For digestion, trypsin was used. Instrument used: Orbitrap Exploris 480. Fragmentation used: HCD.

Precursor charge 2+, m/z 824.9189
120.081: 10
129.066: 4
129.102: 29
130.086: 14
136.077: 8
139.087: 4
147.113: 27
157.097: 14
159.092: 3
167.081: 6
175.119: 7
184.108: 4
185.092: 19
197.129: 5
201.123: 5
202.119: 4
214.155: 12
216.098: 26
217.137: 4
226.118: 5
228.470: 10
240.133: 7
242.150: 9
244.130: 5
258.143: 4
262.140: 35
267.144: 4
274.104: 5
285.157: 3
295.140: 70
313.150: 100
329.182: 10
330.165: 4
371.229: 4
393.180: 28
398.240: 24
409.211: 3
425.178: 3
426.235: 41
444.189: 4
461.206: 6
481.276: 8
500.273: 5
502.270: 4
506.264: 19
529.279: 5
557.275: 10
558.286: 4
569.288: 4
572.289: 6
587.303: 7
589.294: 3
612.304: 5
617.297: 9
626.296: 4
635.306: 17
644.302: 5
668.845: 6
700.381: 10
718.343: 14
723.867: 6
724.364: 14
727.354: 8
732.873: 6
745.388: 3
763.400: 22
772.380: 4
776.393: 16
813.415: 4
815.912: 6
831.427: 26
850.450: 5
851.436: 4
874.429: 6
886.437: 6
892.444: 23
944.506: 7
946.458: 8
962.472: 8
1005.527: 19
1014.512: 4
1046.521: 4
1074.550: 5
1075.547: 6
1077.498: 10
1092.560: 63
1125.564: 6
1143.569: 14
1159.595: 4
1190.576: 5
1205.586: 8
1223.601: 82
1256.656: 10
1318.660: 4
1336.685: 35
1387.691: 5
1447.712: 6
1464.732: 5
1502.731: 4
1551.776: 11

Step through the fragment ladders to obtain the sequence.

The 2+ precursor at m/z 824.9189 corresponds to a neutral mass of 1647.823 Da.

In the y series, reading runs from the C-terminus and begins at water plus a proton (19.018):
y1 147.113: +128.095 = K
y2 262.140: +115.027 = D
y3 393.180: +131.040 = M
y4 506.264: +113.084 = L/I
y5 635.306: +129.042 = E
y6 763.400: +128.094 = K
y7 892.444: +129.044 = E
y8 1005.527: +113.083 = L/I
y9 1092.560: +87.033 = S
y10 1223.601: +131.041 = M
y11 1336.685: +113.084 = L/I
y12 1464.732: +128.047 = Q
y13 1551.776: +87.044 = S
What remains between the final y ion and the whole peptide (MH+)? 97.05 = P

For the b series, read from the N-terminus and start from a proton (1.007):
b2 185.092: +184.085 = possibly P + S
b3 313.150: +128.058 = Q
b4 426.235: +113.085 = L/I
b5 557.275: +131.040 = M
b6 644.302: +87.027 = S
b8 886.437: +242.135 = possibly E + L/I, or K + N
b10 1143.569: +257.132 = possibly A + W, or E + K, or R + T
b11 1256.656: +113.087 = L/I
b12 1387.691: +131.035 = M
b13 1502.731: +115.040 = D
MH+ - H2O - last b ion: 128.09 = K

Calculated mass 1647.821 Da; matched peptide PSQIMSLEKEIMDK. The steps do not tell L from I, so the letters chosen there are not shown by the ladders.

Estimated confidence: 99%
Peak annotations:
ion	m/z
y1 +K	147.113
y2 +D	262.140
y3 +M	393.180
y4 +I	506.264
y5 +E	635.306
y6 +K	763.400
y7 +E	892.444
y8 +L	1005.527
y9 +S	1092.560
y10 +M	1223.601
y10 2+	612.304
y11 +I	1336.685
y11 2+	668.845
y12 +Q	1464.732
y12 2+	732.873
y13 +S	1551.776
y13 2+	776.393
b2 +PS	185.092
b3 +Q	313.150
b4 +I	426.235
b5 +M	557.275
b6 +S	644.302
b8 +LE	886.437
b10 +KE	1143.569
b10 2+	572.289
b11 +I	1256.656
b12 +M	1387.691
b13 +D	1502.731
y1-H2O	129.102
y1-NH3	130.086
y2-H2O	244.130
y5-H2O	617.297
y6-H2O	745.388
y7-H2O	874.429
y9-H2O	1074.550
y10-H2O	1205.586
y12-NH3	1447.712
y12-H2O 2+	723.867
y12-NH3 2+	724.364
b2-H2O	167.081
b3-H2O	295.140
b4-NH3	409.211
b6-H2O	626.296
b10-H2O	1125.564
a2	157.097
a3	285.157
a4	398.240
a5	529.279
precursor-H2O 2+	815.912
int(SL)	201.123
int(QI-CO)	214.155
int(SQ)	216.098
int(EK-H2O)	240.133
int(QI)	242.150
int(EK)	258.143
int(SQI)	329.182
int(SLE)	330.165
int(LEK)	371.229
int(MSLE)	461.206
int(LEKE)	500.273
int(KEIM)	502.270
y9-H2O iso1	1075.547